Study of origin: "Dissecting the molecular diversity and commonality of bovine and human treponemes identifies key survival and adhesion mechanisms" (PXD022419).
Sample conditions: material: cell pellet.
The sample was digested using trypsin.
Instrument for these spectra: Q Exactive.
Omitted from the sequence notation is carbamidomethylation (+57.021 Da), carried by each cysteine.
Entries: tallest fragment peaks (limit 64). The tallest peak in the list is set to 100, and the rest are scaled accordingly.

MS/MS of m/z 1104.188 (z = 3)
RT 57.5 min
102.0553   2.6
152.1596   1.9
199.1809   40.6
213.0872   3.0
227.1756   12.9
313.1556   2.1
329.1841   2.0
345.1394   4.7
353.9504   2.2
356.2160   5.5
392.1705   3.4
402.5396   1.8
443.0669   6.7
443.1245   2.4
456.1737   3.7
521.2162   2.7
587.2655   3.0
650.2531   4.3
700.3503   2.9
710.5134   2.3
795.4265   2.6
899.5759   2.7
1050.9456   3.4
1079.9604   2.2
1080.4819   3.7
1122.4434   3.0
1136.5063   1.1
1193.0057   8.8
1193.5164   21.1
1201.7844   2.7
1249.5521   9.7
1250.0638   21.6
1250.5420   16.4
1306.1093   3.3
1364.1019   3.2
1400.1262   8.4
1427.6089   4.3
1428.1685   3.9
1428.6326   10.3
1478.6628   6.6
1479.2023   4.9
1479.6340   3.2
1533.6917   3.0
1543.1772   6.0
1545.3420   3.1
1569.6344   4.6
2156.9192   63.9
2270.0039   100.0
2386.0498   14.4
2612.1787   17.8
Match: LIETGADIIDIGGESTRPGSEYVSAEEECGR
Estimated probability: 90%
Calculated monoisotopic mass: 3309.5307 Da | Share of listed intensity explained: 68% | Bonds covered: 11 of 30 | Protein match: dihydropteroate synthase (folP-B, A0A0B7GYE8) | Residues: 51-81 | Neutral mass: 3309.542 Da
Assigned peaks: immonium E = 102.0553, a2+ = 199.1809, b2+ = 227.1756, internal TGAD = 345.1394, b3+ = 356.2160, y3+ = 392.1705, y4+ = 521.2162, y5+ = 650.2531, b7+ = 700.3503, b8-H2O+ = 795.4265, y22++ = 1193.0057, y22++ isotope = 1193.5164, y23++ = 1249.5521, y23++ isotope = 1250.0638, y24++ = 1306.1093, y29-H2O++ = 1533.6917, y14+ = 1569.6344, y20+ = 2156.9192, y21+ = 2270.0039